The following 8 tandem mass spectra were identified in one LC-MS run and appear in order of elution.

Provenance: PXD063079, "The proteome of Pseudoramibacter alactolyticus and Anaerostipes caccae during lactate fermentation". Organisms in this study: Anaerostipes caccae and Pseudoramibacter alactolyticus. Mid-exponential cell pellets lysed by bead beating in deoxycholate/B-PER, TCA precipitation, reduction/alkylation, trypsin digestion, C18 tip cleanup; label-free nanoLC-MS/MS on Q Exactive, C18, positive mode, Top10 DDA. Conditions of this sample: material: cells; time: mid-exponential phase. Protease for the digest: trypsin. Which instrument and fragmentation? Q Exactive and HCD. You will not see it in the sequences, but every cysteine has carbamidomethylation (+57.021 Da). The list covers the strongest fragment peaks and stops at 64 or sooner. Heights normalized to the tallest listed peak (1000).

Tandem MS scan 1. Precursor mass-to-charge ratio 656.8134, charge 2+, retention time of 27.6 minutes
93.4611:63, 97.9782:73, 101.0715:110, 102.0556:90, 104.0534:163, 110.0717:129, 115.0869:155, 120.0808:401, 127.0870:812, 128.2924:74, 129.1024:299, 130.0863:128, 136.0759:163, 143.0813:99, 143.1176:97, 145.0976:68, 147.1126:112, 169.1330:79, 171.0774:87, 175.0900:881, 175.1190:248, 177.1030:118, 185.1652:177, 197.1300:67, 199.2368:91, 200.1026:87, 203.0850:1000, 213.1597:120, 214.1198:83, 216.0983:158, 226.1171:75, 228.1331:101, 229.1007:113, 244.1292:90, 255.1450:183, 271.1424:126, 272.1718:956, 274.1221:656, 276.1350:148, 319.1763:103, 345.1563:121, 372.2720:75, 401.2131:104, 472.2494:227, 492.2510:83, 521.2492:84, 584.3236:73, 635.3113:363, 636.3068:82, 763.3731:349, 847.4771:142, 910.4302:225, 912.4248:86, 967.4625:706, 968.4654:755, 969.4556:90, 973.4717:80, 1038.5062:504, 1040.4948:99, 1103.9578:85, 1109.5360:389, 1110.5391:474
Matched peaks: 175.1190: y_1, 272.1718: y_2, 401.2131: y_3, 472.2494: y_4, 635.3113: y_5, 763.3731: y_6, 967.4625: y_8, 1038.5062: y_9, 1109.5360: y_10, 203.0850: b_2, 274.1221: b_3, 345.1563: b_4, 255.1450: y_2-NH3, 175.0900: a_2, 115.0869: int(AA-CO), 143.0813: int(AA), 200.1026: int(AAG), 276.1350: int(FQ), 101.0715: imm Q, 102.0556: imm E, 104.0534: imm M, 120.0808: imm F, 136.0759: imm Y, 968.4654: y_8 M+1, 1110.5391: y_10 M+1
Likeliest peptide: AMAAGFQYAEPR selected as M+1
P(correct): 0.99
Formula: C58H86N16O17S; Calculated monoisotopic mass: 1310.6078 Da; Bonds covered: 9 of 11; Precursor neutral mass: 1311.612 Da (M+1 peak)

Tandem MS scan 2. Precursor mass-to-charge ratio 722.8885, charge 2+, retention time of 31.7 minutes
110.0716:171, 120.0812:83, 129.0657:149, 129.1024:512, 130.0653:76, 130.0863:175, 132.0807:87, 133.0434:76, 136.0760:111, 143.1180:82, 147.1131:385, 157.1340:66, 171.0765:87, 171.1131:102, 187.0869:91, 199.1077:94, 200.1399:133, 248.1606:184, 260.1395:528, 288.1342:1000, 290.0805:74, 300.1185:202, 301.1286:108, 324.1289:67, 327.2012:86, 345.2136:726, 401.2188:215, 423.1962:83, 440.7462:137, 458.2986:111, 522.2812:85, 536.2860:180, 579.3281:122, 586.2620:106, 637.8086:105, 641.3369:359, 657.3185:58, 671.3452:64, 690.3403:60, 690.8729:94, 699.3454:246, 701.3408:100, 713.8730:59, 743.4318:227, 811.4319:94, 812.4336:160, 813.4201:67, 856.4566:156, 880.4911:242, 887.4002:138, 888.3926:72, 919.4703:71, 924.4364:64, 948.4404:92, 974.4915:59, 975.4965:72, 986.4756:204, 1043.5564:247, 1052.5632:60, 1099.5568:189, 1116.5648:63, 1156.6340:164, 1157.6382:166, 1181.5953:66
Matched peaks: 147.1131: y_1, 248.1606: y_2, 345.2136: y_3, 458.2986: y_4, 743.4318: y_7, 880.4911: y_8, 440.7462: y_8++, 1043.5564: y_9, 522.2812: y_9++, 1156.6340: y_10, 288.1342: b_2, 401.2188: b_3, 701.3408: b_5, 887.4002: b_7, 986.4756: b_8, 1099.5568: b_9, 129.1024: y_1-H2O, 130.0863: y_1-NH3, 327.2012: y_3-H2O, 260.1395: a_2, 713.8730: prec-NH3++, 171.1131: int(PT-CO), 199.1077: int(PT), 301.1286: int(YH), 324.1289: int(HGE), 423.1962: int(HGEV), 110.0716: imm H, 136.0760: imm Y, 1157.6382: y_10 M+1
Likeliest peptide: TWIYHGEVLPTK selected as M+1
P(correct): 0.99
Formula: C69H102N16O18; Calculated monoisotopic mass: 1442.7558 Da; Bonds covered: 9 of 11; Precursor neutral mass: 1443.762 Da (M+1 peak)

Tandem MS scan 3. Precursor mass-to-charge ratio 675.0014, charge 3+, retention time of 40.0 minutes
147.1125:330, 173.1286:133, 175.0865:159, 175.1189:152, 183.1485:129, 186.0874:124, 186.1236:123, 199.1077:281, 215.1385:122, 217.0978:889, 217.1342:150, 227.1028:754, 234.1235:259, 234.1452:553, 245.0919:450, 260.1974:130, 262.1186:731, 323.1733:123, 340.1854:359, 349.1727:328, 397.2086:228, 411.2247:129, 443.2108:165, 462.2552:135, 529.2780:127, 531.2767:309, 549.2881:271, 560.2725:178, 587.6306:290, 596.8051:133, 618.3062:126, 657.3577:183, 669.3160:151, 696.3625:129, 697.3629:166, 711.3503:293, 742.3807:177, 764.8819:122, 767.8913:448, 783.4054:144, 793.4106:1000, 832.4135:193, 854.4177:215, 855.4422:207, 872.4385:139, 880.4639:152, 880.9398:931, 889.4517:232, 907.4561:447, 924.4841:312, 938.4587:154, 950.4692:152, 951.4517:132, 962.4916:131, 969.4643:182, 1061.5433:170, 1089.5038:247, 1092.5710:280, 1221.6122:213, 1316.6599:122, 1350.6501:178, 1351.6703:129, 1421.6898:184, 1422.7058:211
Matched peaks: 147.1125: y_1, 234.1452: y_2, 349.1727: y_3, 462.2552: y_4, 549.2881: y_5, 696.3625: y_6, 793.4106: y_7, 397.2086: y_7++, 907.4561: y_8, 1092.5710: y_10, 1221.6122: y_11, 1350.6501: y_12, 1421.6898: y_13, 711.3503: y_13++, 767.8913: y_14++, 832.4135: y_15++, 880.9398: y_16++, 587.6306: y_16+++, 262.1186: b_2, 531.2767: y_5-H2O, 245.0919: b_2-NH3, 234.1235: a_2, 186.1236: int(GK), 199.1077: int(PE-CO), 227.1028: int(PE), 340.1854: int(PEL), 411.2247: int(PELA), 443.2108: int(ELAE), 560.2725: int(PFSLD), 697.3629: y_6 M+1
Likeliest peptide: FNPELAEEGKNPFSLDSK selected as M+1
P(correct): 0.99
Formula: C90H136N22O31; Calculated monoisotopic mass: 2020.9742 Da; Bonds covered: 15 of 17; Precursor neutral mass: 2021.982 Da (M+1 peak)

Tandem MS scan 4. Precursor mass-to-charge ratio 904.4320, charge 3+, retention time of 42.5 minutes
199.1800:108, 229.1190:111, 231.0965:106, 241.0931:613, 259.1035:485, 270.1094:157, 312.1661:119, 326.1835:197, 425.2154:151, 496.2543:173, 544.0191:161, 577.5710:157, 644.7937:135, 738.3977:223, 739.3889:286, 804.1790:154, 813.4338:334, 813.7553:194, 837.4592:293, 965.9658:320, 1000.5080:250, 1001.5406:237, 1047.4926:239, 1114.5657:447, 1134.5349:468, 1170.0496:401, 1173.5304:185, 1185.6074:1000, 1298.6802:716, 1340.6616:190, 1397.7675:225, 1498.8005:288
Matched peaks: 496.2543: y_4, 738.3977: y_6, 837.4592: y_7, 1000.5080: y_8, 1114.5657: y_9, 1185.6074: y_10, 1298.6802: y_11, 1397.7675: y_12, 1498.8005: y_13, 965.9658: y_17++, 1047.4926: y_18++, 1134.5349: y_20++, 1170.0496: y_21++, 259.1035: b_3, 241.0931: b_3-H2O, 425.2154: b_5-H2O
Likeliest peptide: GNSIASSYSDDDTVIANYVNKGTYR selected as M+1
P(correct): 0.99
Formula: C115H176N32O44; Calculated monoisotopic mass: 2709.2518 Da; Bonds covered: 14 of 24; Precursor neutral mass: 2710.274 Da (M+1 peak)

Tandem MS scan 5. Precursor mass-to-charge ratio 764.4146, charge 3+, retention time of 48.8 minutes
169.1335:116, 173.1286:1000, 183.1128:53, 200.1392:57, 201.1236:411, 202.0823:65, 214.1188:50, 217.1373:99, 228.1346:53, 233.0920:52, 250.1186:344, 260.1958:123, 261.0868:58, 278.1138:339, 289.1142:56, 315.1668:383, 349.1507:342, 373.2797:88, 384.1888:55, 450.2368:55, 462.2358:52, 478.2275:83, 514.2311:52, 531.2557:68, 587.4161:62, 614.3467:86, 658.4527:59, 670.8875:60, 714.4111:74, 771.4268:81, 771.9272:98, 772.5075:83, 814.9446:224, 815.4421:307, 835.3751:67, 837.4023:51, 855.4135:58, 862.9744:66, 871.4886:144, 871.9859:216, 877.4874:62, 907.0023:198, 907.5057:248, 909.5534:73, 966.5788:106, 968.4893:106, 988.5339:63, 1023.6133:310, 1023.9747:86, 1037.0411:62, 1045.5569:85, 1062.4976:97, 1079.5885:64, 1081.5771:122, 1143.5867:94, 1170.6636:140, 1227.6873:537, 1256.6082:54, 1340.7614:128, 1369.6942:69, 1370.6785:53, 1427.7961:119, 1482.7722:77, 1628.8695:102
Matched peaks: 260.1958: y_2, 373.2797: y_3, 587.4161: y_5, 658.4527: y_6, 772.5075: y_7, 909.5534: y_8, 966.5788: y_9, 1023.6133: y_10, 1170.6636: y_11, 1227.6873: y_12, 614.3467: y_12++, 1340.7614: y_13, 670.8875: y_13++, 1427.7961: y_14, 714.4111: y_14++, 771.4268: y_15++, 1628.8695: y_16, 814.9446: y_16++, 871.4886: y_17++, 907.0023: y_18++, 988.5339: y_19++, 1045.5569: y_20++, 201.1236: b_2, 315.1668: b_3, 478.2275: b_4, 862.9744: y_17-NH3++, 1037.0411: y_20-NH3++, 183.1128: b_2-H2O, 531.2557: b_5-H2O, 173.1286: a_2, 450.2368: a_4, 202.0823: int(SN), 214.1188: int(VN), 250.1186: int(NY-CO), 278.1138: int(NY), 289.1142: int(SNS), 349.1507: int(NYA), 462.2358: int(NYAL), 771.9272: y_15++ M+1, 815.4421: y_16++ M+1, 871.9859: y_17++ M+1, 907.5057: y_18++ M+1
Likeliest peptide: TVNYALSNSLGFGGHNATLLIK selected as M+1
P(correct): 0.99
Formula: C103H164N28O31; Calculated monoisotopic mass: 2289.2117 Da; Bonds covered: 18 of 21; Precursor neutral mass: 2290.222 Da (M+1 peak)

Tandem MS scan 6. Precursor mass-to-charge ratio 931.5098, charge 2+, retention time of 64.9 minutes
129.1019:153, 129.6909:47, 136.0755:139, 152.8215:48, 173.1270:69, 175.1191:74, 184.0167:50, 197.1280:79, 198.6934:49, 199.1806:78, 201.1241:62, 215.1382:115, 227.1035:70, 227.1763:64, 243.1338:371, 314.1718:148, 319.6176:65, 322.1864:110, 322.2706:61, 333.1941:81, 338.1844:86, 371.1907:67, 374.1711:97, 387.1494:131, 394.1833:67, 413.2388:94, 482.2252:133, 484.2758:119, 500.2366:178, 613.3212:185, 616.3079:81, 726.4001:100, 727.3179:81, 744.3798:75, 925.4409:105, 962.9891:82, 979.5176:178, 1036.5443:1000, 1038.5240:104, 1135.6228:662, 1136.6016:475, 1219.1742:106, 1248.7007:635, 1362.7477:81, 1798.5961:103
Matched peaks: 175.1191: y_1, 338.1844: y_2, 979.5176: y_8, 1036.5443: y_9, 1135.6228: y_10, 1248.7007: y_11, 243.1338: b_2, 314.1718: b_3, 500.2366: b_5, 613.3212: b_6, 726.4001: b_7, 482.2252: b_5-H2O, 215.1382: a_2, 199.1806: int(IL-CO), 227.1763: int(IL), 371.1907: int(QLE), 387.1494: int(EAAD), 413.2388: int(ADIL), 136.0755: imm Y
Likeliest peptide: LEAADILVGGLTQLEYR selected as M+1
P(correct): 0.99
Formula: C83H137N21O27; Calculated monoisotopic mass: 1859.9993 Da; Bonds covered: 9 of 16; Precursor neutral mass: 1861.005 Da (M+1 peak)

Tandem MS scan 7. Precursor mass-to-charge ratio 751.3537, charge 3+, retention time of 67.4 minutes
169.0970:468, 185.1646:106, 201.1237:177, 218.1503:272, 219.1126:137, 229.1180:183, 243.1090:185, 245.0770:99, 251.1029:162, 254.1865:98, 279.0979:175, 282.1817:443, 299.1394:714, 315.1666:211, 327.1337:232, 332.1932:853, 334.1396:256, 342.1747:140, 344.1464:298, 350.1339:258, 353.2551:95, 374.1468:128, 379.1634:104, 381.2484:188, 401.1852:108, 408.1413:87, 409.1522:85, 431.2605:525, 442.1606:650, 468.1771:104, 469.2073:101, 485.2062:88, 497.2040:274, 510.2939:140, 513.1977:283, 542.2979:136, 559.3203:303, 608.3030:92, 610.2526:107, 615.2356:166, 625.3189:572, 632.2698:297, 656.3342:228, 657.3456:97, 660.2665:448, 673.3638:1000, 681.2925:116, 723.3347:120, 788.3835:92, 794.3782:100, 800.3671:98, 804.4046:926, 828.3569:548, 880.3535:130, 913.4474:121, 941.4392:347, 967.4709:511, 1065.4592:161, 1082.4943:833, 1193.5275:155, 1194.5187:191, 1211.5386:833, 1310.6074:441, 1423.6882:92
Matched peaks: 218.1503: y_2, 332.1932: y_3, 431.2605: y_4, 559.3203: y_5, 673.3638: y_6, 804.4046: y_7, 967.4709: y_8, 1082.4943: y_9, 1211.5386: y_10, 1310.6074: y_11, 1423.6882: y_12, 327.1337: b_2, 442.1606: b_3, 513.1977: b_4, 660.2665: b_5, 828.3569: b_7, 941.4392: b_8, 201.1237: y_2-NH3, 315.1666: y_3-NH3, 542.2979: y_5-NH3, 656.3342: y_6-NH3, 1065.4592: y_9-NH3, 1193.5275: y_10-H2O, 1194.5187: y_10-NH3, 299.1394: a_2, 485.2062: a_4, 632.2698: a_5, 800.3671: a_7, 913.4474: a_8, 169.0970: int(PA), 219.1126: int(AF), 229.1180: int(VE), 243.1090: int(NQ), 245.0770: int(ED), 251.1029: int(YD-CO), 279.0979: int(YD), 282.1817: int(PAI), 334.1396: int(DAF), 342.1747: int(NQV), 344.1464: int(VED), 350.1339: int(YDA), 374.1468: int(MNQ), 381.2484: int(PAIV), 408.1413: int(EDY), 409.1522: int(YMN), 497.2040: int(YDAF), 510.2939: int(PAIVE), 625.3189: int(PAIVED)
Likeliest peptide: YYDAFPAIVEDYMNQVNAK selected as M+1
P(correct): 0.99
Formula: C103H147N23O32S; Calculated monoisotopic mass: 2250.0303 Da; Bonds covered: 15 of 18; Precursor neutral mass: 2251.039 Da (M+1 peak)

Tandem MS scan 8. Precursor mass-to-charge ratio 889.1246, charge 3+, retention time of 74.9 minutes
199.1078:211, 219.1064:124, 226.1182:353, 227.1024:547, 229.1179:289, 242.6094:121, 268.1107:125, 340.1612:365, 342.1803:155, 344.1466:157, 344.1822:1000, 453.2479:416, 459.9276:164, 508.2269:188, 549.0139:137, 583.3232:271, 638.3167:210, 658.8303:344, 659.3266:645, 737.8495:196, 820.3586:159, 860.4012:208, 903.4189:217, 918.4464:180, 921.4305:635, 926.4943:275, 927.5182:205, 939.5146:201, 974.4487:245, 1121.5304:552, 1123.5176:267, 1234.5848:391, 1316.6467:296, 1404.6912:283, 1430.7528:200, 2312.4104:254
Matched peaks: 974.4487: y_8, 1121.5304: y_9, 1234.5848: y_10, 1404.6912: y_12, 638.3167: b_7, 921.4305: b_10, 1316.6467: b_14, 903.4189: b_10-H2O
Likeliest peptide: IPAPSGDPEGPLQGLIFDSIYDAYK selected as M+2
P(correct): 0.90
Formula: C123H183N27O39; Calculated monoisotopic mass: 2662.3166 Da; Bonds covered: 7 of 24; Precursor neutral mass: 2664.352 Da (M+2 peak)